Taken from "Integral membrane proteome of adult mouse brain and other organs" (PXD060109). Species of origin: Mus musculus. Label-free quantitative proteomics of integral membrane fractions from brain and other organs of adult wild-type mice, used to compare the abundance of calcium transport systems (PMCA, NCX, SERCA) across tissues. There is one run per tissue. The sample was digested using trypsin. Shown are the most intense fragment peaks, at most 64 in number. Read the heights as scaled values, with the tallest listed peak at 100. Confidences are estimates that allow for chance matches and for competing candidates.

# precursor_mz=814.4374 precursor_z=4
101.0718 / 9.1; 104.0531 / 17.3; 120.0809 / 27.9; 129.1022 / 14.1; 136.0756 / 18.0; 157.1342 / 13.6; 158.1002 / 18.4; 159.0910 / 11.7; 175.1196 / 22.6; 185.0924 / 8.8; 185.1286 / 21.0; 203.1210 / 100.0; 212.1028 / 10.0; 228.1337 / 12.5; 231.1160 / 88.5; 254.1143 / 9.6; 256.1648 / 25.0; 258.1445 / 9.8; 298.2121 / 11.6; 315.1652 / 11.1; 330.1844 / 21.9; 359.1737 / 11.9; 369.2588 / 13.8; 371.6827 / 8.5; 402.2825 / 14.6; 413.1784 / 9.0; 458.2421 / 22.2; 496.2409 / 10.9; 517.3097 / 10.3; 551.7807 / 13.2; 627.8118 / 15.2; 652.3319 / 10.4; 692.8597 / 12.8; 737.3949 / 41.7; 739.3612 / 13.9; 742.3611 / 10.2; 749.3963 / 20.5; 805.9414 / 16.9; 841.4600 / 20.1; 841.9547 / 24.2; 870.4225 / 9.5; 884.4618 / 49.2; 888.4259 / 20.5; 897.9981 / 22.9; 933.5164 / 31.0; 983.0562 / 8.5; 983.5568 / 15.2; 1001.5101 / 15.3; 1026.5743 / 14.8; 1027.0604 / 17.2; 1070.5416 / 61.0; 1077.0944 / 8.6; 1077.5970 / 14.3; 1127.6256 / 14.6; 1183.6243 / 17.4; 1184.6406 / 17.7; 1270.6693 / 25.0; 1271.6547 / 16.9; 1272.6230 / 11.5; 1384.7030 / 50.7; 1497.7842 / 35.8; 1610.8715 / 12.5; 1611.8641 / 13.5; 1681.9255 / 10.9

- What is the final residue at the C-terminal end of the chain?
  R = arginine.

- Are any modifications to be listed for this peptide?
  No, none to report.

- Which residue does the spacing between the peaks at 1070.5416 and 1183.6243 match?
  The spacing comes out at 113.0827. That corresponds to leucine or isoleucine (L/I), residue mass 113.0841.

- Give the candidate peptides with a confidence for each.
  MVVGASGGTQITTSVALAIINSLWFGYDVKR - 0.99

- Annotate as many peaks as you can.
  101.0718 imm. Q, 104.0531 imm. M, 120.0809 imm. F, 136.0756 imm. Y, 157.1342 int AL-CO, 159.0910 imm. W, 175.1196 y1, 185.1286 int AL, 203.1210 a2, 228.1337 int IN, 231.1160 b2, 256.1648 int VVG, 258.1445 int SVA, 298.2121 int LAI, 315.1652 int INS, 330.1844 b3, 402.2825 y3, 458.2421 b5, 517.3097 y4, 692.8597 y11 2+, 737.3949 y6, 742.3611 b9-H2O, 749.3963 y12 2+, 805.9414 y13 2+, 841.4600 y14 2+, 841.9547 y14 2+ M+1, 870.4225 b10-H2O, 884.4618 y7, 888.4259 b10, 897.9981 y15 2+, 933.5164 y16 2+, 983.0562 y17 2+, 983.5568 y17 2+ M+1, 1001.5101 b11, 1026.5743 y18 2+, 1070.5416 y8, 1077.0944 y19 2+, 1077.5970 y19 2+ M+1, 1127.6256 y20 2+, 1183.6243 y9, 1270.6693 y10, 1272.6230 b14-H2O, 1384.7030 y11, 1497.7842 y12, 1610.8715 y13, 1611.8641 y13 M+1, 1681.9255 y14

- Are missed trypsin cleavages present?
  1 skipped, after K30.

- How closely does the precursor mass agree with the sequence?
  The mass error is +1.1 ppm, as the calculated m/z is 814.4365.